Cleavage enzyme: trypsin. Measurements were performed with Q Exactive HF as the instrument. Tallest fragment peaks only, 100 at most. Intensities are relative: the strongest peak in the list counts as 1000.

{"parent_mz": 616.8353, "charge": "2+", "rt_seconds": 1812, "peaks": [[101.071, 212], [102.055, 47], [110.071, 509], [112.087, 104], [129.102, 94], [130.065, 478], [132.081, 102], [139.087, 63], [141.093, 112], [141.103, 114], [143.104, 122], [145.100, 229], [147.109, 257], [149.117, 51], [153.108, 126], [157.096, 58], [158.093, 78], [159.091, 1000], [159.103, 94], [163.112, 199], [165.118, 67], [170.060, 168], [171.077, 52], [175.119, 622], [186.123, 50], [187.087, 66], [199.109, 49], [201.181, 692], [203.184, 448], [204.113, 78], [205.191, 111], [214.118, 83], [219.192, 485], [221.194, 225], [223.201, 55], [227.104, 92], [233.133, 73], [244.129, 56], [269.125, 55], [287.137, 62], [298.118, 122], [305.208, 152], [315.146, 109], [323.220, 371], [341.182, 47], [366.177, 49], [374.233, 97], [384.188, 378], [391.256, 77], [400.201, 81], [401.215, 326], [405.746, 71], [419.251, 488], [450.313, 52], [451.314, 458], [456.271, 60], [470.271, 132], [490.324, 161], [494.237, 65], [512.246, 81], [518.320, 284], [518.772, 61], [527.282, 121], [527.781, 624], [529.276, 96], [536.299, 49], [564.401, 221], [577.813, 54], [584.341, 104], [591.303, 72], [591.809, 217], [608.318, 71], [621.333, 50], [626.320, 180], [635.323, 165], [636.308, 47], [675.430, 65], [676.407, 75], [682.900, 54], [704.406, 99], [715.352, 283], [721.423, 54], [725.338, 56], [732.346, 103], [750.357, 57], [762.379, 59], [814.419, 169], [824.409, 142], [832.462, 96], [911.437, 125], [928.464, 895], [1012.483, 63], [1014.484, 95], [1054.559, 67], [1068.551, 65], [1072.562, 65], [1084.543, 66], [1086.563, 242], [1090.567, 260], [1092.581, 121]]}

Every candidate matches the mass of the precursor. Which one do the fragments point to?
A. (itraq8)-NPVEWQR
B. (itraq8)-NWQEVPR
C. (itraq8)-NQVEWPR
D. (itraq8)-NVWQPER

(D)
b and y ions that find a matching peak: 3 for A, 3 for B, 3 for C and 9 for D.

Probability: 95%
Fragment matches:
m/z 101.071: imm Q
m/z 102.055: imm E
m/z 112.087: imm R-NH3
m/z 158.093: y1-NH3
m/z 159.091: imm W
m/z 175.119: y1
m/z 287.137: y2-NH3
m/z 384.188: y3-NH3
m/z 391.256: a1
m/z 401.215: y3
m/z 419.251: b1
m/z 490.324: a2
m/z 512.246: y4-NH3
m/z 518.320: b2
m/z 529.276: y4
m/z 608.318: parent-NH3++
m/z 676.407: a3
m/z 704.406: b3
m/z 715.352: y5
m/z 814.419: y6
m/z 832.462: b4